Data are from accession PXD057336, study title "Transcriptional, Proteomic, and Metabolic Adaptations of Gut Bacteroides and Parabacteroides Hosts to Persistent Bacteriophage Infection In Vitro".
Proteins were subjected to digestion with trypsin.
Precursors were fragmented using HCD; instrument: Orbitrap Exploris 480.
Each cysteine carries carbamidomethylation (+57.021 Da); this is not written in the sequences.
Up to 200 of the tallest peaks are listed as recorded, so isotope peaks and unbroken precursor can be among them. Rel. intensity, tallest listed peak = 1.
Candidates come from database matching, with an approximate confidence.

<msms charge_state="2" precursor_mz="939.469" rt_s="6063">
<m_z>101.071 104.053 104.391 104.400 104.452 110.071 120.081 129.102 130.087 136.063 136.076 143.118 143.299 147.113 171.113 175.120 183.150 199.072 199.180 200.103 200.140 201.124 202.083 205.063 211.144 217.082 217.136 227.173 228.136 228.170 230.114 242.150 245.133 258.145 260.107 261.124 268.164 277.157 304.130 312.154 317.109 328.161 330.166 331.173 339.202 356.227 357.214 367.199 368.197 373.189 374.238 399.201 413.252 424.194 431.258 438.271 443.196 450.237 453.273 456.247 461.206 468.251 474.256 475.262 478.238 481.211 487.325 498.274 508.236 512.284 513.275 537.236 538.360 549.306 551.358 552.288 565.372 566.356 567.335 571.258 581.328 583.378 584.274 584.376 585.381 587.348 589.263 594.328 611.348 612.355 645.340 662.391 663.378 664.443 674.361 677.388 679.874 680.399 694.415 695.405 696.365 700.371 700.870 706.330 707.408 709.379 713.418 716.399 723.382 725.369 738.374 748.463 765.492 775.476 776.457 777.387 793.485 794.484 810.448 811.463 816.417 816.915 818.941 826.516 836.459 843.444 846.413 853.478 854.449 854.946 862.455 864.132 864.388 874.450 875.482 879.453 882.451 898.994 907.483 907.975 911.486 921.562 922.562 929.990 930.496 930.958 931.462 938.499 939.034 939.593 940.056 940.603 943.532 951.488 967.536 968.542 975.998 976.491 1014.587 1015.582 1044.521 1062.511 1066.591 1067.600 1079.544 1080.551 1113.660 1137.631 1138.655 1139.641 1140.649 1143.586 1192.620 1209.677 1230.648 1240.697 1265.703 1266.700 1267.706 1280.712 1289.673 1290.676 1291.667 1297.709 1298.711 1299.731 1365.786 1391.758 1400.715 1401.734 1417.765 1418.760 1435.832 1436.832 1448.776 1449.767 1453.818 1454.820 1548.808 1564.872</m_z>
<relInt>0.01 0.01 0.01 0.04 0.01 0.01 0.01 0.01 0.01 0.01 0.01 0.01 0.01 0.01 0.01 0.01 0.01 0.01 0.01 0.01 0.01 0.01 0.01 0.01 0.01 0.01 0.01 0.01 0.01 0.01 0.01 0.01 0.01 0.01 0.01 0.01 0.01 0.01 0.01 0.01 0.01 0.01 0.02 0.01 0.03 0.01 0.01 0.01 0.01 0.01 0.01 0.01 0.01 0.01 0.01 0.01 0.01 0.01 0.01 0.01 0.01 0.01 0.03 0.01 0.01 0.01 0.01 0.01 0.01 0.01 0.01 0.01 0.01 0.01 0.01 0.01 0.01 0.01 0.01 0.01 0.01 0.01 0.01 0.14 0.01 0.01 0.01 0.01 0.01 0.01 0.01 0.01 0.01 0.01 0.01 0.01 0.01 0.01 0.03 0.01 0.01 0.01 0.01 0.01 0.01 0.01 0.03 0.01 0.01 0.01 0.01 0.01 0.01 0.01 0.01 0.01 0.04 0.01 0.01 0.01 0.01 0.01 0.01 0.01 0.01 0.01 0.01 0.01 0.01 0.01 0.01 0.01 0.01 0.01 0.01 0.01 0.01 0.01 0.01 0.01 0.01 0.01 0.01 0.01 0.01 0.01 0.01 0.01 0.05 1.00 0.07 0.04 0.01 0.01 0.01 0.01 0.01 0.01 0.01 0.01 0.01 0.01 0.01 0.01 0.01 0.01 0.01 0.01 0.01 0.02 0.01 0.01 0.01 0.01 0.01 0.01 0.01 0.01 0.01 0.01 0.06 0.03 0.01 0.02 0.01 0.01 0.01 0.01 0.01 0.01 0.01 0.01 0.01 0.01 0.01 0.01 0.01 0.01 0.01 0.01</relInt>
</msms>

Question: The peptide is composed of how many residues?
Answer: The peptide is 16 residues long.

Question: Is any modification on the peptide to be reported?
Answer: Modifications to report: none.

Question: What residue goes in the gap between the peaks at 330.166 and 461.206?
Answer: The interval measures 131.040 and matches methionine (M), residue mass 131.040.

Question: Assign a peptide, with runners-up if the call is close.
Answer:
- ESLMQPIQDEIYNAVK: confident, 99%

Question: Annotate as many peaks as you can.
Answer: 147.113 -> y1, 431.258 -> y4, 594.328 -> y5, 707.408 -> y6, 836.459 -> y7, 951.488 -> y8, 1079.544 -> y9, 1192.620 -> y10, 1289.673 -> y11, 645.340 -> y11 2+, 709.379 -> y12 2+, 217.082 -> b2, 330.166 -> b3, 461.206 -> b4, 589.263 -> b5, 129.102 -> y1-H2O, 130.087 -> y1-NH3, 228.170 -> y2-H2O, 413.252 -> y4-H2O, 1062.511 -> y9-NH3, 1400.715 -> y12-NH3, 700.371 -> y12-H2O 2+, 199.072 -> b2-H2O, 312.154 -> b3-H2O, 443.196 -> b4-H2O, 571.258 -> b5-H2O, 930.958 -> prec-NH3 2+, 339.202 -> internal QPI, 373.189 -> internal LMQ, 101.071 -> immonium Q, 104.053 -> immonium M, 136.076 -> immonium Y, 331.173 -> b3 13C, 700.870 -> y12-H2O 2+ 13C, 931.462 -> prec-NH3 2+ 13C, 1080.551 -> y9 13C, 1290.676 -> y11 13C

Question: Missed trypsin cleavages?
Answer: Count: 0.